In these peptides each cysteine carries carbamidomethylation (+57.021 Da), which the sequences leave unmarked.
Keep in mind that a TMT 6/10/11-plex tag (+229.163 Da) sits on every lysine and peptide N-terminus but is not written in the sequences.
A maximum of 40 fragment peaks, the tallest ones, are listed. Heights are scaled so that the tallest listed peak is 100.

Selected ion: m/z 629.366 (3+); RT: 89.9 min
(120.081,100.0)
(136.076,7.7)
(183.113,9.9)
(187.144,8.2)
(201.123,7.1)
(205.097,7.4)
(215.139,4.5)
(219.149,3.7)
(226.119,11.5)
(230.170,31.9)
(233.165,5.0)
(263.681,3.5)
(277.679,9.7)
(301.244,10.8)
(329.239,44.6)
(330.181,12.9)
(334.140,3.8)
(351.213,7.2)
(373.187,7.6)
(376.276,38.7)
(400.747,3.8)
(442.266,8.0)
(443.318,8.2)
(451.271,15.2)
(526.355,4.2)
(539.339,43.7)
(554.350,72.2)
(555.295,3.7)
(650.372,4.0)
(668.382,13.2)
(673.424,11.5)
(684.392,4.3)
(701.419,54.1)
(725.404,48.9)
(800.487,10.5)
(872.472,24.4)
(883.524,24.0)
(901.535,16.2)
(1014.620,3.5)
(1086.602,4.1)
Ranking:
1. VPQFVTLFGEYK (prob. 0.99)
Mods: only the fixed ones
Calculated monoisotopic mass: 1885.0755 Da
Explained intensity: 89%
Bond coverage: 10 of 11
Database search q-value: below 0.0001
Taxon: Synechococcus sp.
Fragment assignments:
mz,ion
120.081,Imm-F
554.350,b3
701.419,b4
725.404,y4
329.239,b1
539.339,y2
376.276,y1
230.170,intact tag
872.472,y5
883.524,b6-H2O
901.535,b6
668.382,y3
226.119,PQ internal
673.424,a4
301.244,a1
800.487,b5
183.113,VT-H2O internal
187.144,TL-CO internal
136.076,Imm-Y
373.187,PQF internal
205.097,FG internal
201.123,VT internal
215.139,TL internal
684.392,b4-NH3
526.355,a3
1086.602,y7
650.372,y3-H2O
334.140,FGE internal
1014.620,b7

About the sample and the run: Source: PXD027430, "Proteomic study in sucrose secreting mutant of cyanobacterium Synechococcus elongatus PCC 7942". The sample under study is from Synechococcus elongatus PCC 7942 = FACHB-805. Recorded for this sample: strain: PCC 7942. Enzymatic digestion was performed using trypsin. Source instrument: Q Exactive HF.